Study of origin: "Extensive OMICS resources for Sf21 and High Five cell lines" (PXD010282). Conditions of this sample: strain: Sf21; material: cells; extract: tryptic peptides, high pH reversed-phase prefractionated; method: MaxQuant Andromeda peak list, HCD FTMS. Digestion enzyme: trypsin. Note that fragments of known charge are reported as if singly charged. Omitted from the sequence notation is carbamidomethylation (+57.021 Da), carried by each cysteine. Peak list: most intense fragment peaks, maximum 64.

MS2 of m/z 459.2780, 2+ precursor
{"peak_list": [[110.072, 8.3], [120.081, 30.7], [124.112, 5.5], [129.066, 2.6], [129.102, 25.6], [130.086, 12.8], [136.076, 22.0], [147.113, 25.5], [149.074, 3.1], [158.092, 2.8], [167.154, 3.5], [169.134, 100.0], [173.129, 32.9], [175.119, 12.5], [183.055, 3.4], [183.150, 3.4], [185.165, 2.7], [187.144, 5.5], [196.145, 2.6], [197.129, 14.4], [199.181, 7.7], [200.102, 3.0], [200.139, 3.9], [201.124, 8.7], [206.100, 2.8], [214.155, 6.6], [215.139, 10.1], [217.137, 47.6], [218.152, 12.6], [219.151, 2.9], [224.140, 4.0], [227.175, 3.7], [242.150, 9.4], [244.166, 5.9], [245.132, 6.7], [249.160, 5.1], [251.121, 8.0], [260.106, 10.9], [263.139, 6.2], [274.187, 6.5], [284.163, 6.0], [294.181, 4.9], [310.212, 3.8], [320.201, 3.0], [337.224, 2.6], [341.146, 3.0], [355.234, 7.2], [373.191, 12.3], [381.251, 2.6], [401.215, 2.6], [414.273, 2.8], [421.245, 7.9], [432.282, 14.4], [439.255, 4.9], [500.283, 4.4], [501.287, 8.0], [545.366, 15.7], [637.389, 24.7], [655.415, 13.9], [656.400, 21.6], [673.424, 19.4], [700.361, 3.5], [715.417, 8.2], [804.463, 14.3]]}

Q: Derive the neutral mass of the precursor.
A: 916.541 Da, found by subtracting 1.00728 from the m/z and multiplying the difference by 2.

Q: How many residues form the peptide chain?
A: The peptide is 8 residues long.

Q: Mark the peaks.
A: 129.102 y1-H2O; 130.086 y1-NH3; 147.113 y1; 200.139 y2-H2O; 201.124 y2-NH3; 217.137 a2; 218.152 y2; 245.132 b2; 355.234 internal QLL; 373.191 b3; 414.273 y4-H2O; 432.282 y4; 545.366 y5; 655.415 y6-H2O; 656.400 y6-NH3; 673.424 y6; 804.463 y7

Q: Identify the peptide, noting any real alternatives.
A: LMQLLTAK
Assignment confidence: firm
Also possible: n/a